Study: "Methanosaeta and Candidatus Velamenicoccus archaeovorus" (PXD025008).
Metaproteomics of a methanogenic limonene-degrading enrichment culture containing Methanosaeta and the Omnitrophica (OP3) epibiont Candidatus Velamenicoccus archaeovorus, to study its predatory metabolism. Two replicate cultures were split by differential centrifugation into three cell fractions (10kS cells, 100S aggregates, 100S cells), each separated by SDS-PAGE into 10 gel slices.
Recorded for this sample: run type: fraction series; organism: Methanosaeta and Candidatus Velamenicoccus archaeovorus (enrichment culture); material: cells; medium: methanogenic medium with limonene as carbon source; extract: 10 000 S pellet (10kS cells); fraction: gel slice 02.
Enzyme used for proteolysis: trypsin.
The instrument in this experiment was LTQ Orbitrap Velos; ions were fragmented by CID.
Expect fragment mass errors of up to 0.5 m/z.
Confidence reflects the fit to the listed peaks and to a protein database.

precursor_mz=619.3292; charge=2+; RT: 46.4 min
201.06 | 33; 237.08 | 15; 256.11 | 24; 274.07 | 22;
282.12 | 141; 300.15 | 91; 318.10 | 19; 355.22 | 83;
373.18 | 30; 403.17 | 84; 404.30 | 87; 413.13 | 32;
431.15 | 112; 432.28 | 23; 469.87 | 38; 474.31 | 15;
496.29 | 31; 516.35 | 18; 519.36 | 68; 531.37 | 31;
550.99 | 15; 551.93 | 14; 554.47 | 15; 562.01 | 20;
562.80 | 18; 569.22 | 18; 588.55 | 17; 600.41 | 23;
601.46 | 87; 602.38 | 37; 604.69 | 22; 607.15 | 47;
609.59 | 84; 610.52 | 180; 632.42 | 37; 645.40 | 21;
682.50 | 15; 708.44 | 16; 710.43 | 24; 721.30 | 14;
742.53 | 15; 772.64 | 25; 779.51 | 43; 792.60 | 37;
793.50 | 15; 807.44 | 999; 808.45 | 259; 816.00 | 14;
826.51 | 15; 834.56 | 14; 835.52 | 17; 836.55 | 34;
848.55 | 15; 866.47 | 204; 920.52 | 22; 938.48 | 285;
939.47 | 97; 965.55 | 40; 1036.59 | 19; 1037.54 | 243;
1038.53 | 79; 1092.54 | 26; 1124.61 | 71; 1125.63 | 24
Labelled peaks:
b(2) 201.06
b(3)-H2O 282.12
b(3) 300.15
a(4) 403.17
y(7)^2+ 404.30
b(4)-H2O 413.13
b(4) 431.15
b(4) isotope 432.28
y(8)^2+ 469.87
y(4) 496.29
y(9)^2+ 519.36
p-H2O^2+ 610.52
y(6) 710.43
y(7) 807.44
y(7) isotope 808.45
y(8)-H2O 920.52
y(8) 938.48
y(8) isotope 939.47
y(9) 1037.54
y(9) isotope 1038.53
y(10) 1124.61
y(10) isotope 1125.63
Plausible peptides:
1. ISVMPTIYGEK, probability 0.99
Modified residues: none
Precursor error: +1.2 ppm
Share of listed intensity explained: 70%
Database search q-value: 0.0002
Precursor neutral mass: 1236.644 Da
Order not fixed by the main ion series: T6-I7, Y8-K11